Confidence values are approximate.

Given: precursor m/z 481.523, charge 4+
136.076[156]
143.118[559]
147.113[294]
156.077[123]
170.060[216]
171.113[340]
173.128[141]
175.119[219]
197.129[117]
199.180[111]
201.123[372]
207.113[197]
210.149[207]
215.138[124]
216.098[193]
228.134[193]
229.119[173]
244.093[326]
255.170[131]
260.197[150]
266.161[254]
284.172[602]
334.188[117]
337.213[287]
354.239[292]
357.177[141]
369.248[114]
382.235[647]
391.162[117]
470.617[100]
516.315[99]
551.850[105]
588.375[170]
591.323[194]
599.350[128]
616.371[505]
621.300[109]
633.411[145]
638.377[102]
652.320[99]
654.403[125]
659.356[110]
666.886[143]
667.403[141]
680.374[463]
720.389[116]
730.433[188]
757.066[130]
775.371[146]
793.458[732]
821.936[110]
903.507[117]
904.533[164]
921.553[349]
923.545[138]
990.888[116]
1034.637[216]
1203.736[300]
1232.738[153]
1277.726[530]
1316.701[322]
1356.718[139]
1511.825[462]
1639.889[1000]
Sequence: LGLGASFD[Carbamidomethyl]ALKLAEPVHK
P(correct): 0.45
Other contenders: [Carbamidomethyl]-LGLGASFDALKLAEPVHK (prob. 0.30)
Interpreted peaks under the best match:
m/z 147.113: y1
m/z 284.172: y2
m/z 680.374: y6
m/z 793.458: y7
m/z 921.553: y8
m/z 1034.637: y9
m/z 1277.726: y11
m/z 1511.825: y13
m/z 171.113: b2
m/z 266.161: y2-H2O
m/z 591.323: y5-H2O
m/z 904.533: y8-NH3
m/z 143.118: a2
m/z 216.098: internal-GAS
m/z 228.134: internal-GLG
m/z 334.188: internal-PVH
m/z 357.177: internal-D[Carbamidomethyl]AL
m/z 391.162: internal-FD[Carbamidomethyl]A

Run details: Sample organism: Candida albicans. Proteins were digested with trypsin. The mass spectrometer used for acquisition was Q Exactive.